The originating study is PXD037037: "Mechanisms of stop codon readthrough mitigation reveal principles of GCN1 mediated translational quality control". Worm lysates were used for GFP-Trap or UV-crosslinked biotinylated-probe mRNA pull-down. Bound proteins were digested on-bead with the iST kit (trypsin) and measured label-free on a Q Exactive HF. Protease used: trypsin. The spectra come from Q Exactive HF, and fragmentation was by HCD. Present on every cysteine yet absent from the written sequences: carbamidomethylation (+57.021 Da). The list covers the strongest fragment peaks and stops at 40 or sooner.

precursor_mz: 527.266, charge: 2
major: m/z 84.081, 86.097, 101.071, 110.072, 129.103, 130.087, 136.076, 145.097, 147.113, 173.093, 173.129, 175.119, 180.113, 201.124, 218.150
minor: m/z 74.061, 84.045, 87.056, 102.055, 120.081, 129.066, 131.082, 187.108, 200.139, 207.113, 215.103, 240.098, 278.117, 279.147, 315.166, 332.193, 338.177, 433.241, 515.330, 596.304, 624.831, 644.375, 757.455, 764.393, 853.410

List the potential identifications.
- SLEQYTNAK [almost certain, 99%]

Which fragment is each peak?
* 147.113 = y1
* 218.150 = y2
* 332.193 = y3
* 433.241 = y4
* 596.304 = y5
* 853.410 = y7
* 201.124 = b2
* 129.103 = y1-H2O
* 130.087 = y1-NH3
* 200.139 = y2-H2O
* 315.166 = y3-NH3
* 173.129 = a2
* 74.061 = immonium T
* 84.045 = immonium E-H2O
* 84.081 = immonium K-NH3
* 86.097 = immonium L/I
* 87.056 = immonium N
* 101.071 = immonium Q
* 102.055 = immonium E
* 136.076 = immonium Y

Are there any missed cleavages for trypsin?
No.

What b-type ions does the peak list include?
b2.

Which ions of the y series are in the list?
y1, y2, y3, y4, y5 and y7.

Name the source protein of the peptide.
Uncharacterized protein F44E2.9 (F44E2.9, Q9GQ63, Caenorhabditis elegans), residues 104 to 112.